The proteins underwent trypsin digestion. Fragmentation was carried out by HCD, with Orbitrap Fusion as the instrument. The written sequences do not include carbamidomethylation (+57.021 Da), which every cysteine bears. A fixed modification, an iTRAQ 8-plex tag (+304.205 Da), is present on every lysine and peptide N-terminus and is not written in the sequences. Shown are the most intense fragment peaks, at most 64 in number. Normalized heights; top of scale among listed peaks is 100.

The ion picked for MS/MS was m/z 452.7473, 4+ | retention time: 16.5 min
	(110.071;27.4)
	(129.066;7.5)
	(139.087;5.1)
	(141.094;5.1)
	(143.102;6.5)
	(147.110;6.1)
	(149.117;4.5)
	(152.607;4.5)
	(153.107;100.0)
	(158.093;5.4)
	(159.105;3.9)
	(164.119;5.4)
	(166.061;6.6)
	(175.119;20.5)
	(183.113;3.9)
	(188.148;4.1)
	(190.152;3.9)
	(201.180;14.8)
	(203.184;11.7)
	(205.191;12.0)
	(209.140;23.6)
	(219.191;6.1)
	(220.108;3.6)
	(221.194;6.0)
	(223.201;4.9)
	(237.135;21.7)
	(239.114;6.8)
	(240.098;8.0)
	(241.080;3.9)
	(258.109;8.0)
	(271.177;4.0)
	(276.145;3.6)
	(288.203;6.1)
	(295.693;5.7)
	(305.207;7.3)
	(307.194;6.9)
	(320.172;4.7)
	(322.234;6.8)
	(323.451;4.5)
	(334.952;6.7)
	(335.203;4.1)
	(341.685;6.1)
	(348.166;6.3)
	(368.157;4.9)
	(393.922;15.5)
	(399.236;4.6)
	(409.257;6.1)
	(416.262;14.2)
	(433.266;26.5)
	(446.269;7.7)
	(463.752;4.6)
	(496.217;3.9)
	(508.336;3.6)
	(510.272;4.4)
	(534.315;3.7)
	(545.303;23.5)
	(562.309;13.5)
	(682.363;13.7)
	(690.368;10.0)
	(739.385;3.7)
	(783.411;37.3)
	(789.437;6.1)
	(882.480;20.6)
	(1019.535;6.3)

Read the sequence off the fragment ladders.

A precursor at m/z 452.7473 with charge 4+ means a neutral mass of 1806.960 Da.

Beginning at water plus a proton (19.018), read the y ions from the C-terminus:
y1 175.119: +156.101 = R
y2 288.203: +113.084 = L/I
y3 416.262: +128.059 = Q
y4 545.303: +129.041 = E
y5 682.363: +137.060 = H
y6 783.411: +101.048 = T
y7 882.480: +99.069 = V
y8 1019.535: +137.055 = H
From the last y ion to the whole peptide (MH+): 788.43 = a stretch of undetermined residues

b series, read from the N-terminus, beginning at a proton (1.007):
b1 433.266: +432.259 = Q with the terminal +304.21
b2 562.309: +129.043 = E
b3 690.368: +128.059 = Q
b4 789.437: +99.069 = V

QEQVHVTHEQIR matches; calculated mass 1806.964 Da. Telling L from I takes more than these masses.

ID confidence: 0.99
Marked peaks:
783.411	y6
110.071	imm. H
433.266	b1
545.303	y4
882.480	y7
175.119	y1
416.262	y3
682.363	y5
562.309	b2
690.368	b3
1019.535	y8
789.437	b4
341.685	y5^2+
288.203	y2
158.093	y1-NH3
368.157	int THE
399.236	y3-NH3
463.752	b5^2+
510.272	y8^2+
271.177	y2-NH3
496.217	int THEQ
534.315	a2